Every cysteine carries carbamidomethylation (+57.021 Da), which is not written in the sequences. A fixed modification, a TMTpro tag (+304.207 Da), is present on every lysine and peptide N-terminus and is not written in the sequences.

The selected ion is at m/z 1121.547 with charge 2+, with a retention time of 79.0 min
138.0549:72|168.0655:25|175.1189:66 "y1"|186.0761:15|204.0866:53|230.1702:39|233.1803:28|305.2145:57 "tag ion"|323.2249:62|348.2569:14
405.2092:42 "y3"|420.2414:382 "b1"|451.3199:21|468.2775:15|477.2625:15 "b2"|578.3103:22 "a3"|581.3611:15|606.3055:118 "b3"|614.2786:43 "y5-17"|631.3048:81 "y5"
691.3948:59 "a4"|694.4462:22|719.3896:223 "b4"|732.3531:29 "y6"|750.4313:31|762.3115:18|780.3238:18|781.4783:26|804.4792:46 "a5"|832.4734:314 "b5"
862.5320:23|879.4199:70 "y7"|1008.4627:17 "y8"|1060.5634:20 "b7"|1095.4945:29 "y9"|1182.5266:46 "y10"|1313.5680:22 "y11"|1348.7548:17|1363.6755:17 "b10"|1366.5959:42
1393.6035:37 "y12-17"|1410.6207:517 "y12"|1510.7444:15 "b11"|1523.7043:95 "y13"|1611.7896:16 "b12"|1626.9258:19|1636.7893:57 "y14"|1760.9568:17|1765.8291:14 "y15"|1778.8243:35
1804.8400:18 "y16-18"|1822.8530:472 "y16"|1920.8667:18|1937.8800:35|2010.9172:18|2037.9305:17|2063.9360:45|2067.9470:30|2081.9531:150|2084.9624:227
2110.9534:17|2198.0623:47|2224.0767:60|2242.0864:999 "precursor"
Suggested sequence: N[Deamidated]GEIIPMSSEFTPETER
How sure: 0.99
Elemental formula: C90[13C]7H153N21[15N]2O35S | Backbone bonds with an ion: 14 of 16 | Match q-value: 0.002 | Measured neutral mass: 2241.079 Da

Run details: The sample analysed here came from Rattus norvegicus. The sample: material: hippocampus; time: aged (70 weeks old at start); tmt mix: ethanol gavage and water gavage rats; fraction: 11. Proteins were cut into peptides with trypsin. Note that the instrument was Q Exactive HF.